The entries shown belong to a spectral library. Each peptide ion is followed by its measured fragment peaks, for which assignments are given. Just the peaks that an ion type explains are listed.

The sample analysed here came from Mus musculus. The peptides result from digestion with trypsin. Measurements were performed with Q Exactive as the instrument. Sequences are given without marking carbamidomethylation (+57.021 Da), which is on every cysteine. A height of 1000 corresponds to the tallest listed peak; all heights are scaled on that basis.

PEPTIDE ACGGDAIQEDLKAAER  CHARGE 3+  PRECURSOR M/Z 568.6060
133.043 : 107 [imm(C(cam))]
175.119 : 456 [y1]
200.140 : 221 [int(KA)]
204.080 : 376 [a2]
218.059 : 98 [int(CG)]
230.077 : 635 [int(GGD)]
232.075 : 510 [b2]
242.149 : 129 [int(IQ)]
242.186 : 101 [int(LK)]
244.093 : 144 [int(GDA)]
301.114 : 796 [int(GGDA)]
375.200 : 150 [y3]
446.235 : 515 [y4]
521.264 : 178 [y9-18^2]
521.767 : 457 [y9-17^2]
530.278 : 205 [y9^2]
574.328 : 139 [y5]
586.824 : 193 [y10^2]
622.338 : 218 [y11^2]
687.413 : 491 [y6]
736.872 : 971 [y14^2]
802.445 : 609 [y7]
931.479 : 784 [y8]
1042.525 : 216 [y9-17]
1059.550 : 1000 [y9]
Posterior probability: 0.99